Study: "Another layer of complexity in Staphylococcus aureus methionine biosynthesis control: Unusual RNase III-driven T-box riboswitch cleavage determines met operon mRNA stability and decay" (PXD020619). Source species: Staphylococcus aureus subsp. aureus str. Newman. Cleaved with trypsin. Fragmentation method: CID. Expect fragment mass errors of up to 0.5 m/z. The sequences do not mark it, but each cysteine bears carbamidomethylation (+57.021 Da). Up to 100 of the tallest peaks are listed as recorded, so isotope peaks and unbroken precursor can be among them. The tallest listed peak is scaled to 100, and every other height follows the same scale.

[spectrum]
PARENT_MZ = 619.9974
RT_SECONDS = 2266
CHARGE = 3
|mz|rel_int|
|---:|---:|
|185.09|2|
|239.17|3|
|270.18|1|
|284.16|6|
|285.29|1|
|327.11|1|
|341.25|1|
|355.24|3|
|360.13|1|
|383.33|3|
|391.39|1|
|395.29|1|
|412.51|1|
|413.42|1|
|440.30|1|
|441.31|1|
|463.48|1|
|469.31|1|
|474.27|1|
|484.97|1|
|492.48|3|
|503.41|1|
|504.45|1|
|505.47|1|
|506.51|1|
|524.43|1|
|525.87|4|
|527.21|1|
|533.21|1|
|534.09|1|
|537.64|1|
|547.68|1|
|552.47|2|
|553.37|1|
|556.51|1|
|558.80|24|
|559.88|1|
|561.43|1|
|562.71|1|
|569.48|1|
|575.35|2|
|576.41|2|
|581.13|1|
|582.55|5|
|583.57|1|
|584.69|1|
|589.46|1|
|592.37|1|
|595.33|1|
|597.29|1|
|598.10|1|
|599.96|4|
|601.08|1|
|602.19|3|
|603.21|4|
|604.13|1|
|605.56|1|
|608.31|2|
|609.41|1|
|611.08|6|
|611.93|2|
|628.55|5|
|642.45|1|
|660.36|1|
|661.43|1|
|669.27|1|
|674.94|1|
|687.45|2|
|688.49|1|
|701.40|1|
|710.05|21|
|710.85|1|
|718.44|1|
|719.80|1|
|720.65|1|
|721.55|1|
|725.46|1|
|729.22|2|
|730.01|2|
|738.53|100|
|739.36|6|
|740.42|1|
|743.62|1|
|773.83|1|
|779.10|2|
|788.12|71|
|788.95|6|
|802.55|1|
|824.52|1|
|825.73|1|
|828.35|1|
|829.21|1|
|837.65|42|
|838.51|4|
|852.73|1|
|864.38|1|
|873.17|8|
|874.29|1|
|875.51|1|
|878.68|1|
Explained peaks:
| m/z | ion |
|---|---|
| 599.96 | y11++ |
| 628.55 | y12++ +G |
| 710.05 | y13++ +Y |
| 738.53 | y14++ +G |
| 788.12 | y15++ +V |
| 837.65 | y16++ +V |
| 558.80 | y16+++ |
| 873.17 | y17++ +A |
| 284.16 | b3 +IAV |
| 383.33 | b4 +V |
| 603.21 | b6 +GY |
| 355.24 | a4 |
| 604.13 | b6 isotope |
Suggested sequence: IAVVGYGSQGHAHAQNLK[Label:13C(6)15N(2)] - 0.99
Mods: a heavy SILAC label on K18
Elemental formula: C75[13C]6H128N24[15N]2O24
Calculated monoisotopic mass: 1856.9737 Da
Error: -1.8 ppm
Intensity explained: 74%
Cleavages seen: 7 of 17
Protein's organism: Staphylococcus aureus